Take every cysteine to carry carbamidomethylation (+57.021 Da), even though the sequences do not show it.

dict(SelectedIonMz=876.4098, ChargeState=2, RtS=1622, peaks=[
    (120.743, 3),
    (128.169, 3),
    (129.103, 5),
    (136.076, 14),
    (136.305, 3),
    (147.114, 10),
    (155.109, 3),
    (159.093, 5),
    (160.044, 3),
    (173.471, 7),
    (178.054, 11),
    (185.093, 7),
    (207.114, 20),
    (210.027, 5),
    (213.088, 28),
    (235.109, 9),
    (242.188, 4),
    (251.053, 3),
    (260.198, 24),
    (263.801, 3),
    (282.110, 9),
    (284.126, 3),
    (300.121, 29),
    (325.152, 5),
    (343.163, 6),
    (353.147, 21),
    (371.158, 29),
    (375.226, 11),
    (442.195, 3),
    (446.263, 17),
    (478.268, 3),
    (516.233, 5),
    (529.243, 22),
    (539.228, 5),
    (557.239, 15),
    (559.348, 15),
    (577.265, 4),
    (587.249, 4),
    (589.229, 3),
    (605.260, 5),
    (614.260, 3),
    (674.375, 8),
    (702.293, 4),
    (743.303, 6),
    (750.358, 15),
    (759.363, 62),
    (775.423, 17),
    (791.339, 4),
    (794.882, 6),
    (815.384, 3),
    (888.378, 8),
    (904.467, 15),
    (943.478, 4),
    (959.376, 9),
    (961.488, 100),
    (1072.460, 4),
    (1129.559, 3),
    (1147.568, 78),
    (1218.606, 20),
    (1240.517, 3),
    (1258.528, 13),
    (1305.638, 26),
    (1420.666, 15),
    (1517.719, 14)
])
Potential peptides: {"YAPDSAWGETDIADLK": "secure"}
Mods: none; Calculated monoisotopic mass: 1750.8050 Da; Mass error: +0.0 ppm; Matched intensity: 80%; Specificity: one end was not made by the enzyme; Order taken from the database: none
What each peak is: 129.103 y(1)-18; 136.076 Y immonium; 147.114 y(1); 159.093 W immonium; 185.093 PD-28 internal; 207.114 a(2); 213.088 PD internal; 235.109 b(2); 242.188 y(2)-18; 260.198 y(2); 282.110 PDS-18 internal; 284.126 APD internal; 300.121 PDS internal; 371.158 APDS internal; 375.226 y(3); 446.263 y(4); 557.239 PDSAW internal; 559.348 y(5); 577.265 a(6); 587.249 b(6)-18; 605.260 b(6); 614.260 PDSAWG internal; 674.375 y(6); 750.358 y(14)-18^2; 759.363 y(14)^2; 775.423 y(7); 791.339 b(7); 794.882 y(15)^2; 904.467 y(8); 943.478 y(9)-18; 961.488 y(9); 1129.559 y(10)-18; 1147.568 y(10); 1218.606 y(11); 1305.638 y(12); 1420.666 y(13); 1517.719 y(14)

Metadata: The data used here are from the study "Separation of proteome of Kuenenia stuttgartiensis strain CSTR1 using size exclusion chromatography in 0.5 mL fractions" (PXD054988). Sampled organism(s): Candidatus Kuenenia stuttgartensis. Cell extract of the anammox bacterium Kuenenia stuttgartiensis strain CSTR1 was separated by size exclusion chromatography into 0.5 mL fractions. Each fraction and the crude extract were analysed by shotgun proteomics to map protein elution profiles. The sample: run type: fraction series; strain: CSTR1; material: cell extract; extract: size exclusion fraction F3 (0.5 mL); fraction: F3. Protein digestion was performed with trypsin. Spectra were acquired by HCD fragmentation; the instrument was Orbitrap Fusion.